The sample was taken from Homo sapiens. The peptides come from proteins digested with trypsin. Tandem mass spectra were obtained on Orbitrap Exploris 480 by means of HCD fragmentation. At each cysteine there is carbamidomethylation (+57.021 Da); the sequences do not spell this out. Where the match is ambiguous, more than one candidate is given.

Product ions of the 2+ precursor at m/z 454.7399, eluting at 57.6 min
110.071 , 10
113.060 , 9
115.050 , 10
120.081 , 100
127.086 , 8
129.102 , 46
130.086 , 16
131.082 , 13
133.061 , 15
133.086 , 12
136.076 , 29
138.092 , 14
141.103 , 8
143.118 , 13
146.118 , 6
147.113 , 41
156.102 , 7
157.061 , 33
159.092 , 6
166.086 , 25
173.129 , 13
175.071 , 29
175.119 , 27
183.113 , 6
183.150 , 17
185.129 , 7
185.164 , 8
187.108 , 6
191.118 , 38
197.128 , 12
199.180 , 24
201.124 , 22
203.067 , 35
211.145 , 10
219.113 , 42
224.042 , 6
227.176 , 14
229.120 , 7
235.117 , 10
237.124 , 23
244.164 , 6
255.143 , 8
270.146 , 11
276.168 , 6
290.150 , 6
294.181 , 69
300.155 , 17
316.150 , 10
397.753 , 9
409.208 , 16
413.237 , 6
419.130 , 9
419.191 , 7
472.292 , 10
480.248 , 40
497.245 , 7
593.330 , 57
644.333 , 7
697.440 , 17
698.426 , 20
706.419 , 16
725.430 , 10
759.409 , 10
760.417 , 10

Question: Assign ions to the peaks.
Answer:
147.113	y1
294.181	y2
409.208	y3
480.248	y4
593.330	y5
706.419	y6
203.067	b2
316.150	b3
129.102	y1-H2O
130.086	y1-NH3
276.168	y2-H2O
175.071	a2
300.155	internal LAD
413.237	internal DILA
120.081	imm(F)

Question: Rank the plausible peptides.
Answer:
  SDILADFK [99%]

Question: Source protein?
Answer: 4-aminobutyrate aminotransferase, mitochondrial (ABAT, P80404), residues 493 to 500.

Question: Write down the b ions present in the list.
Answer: b2 and b3.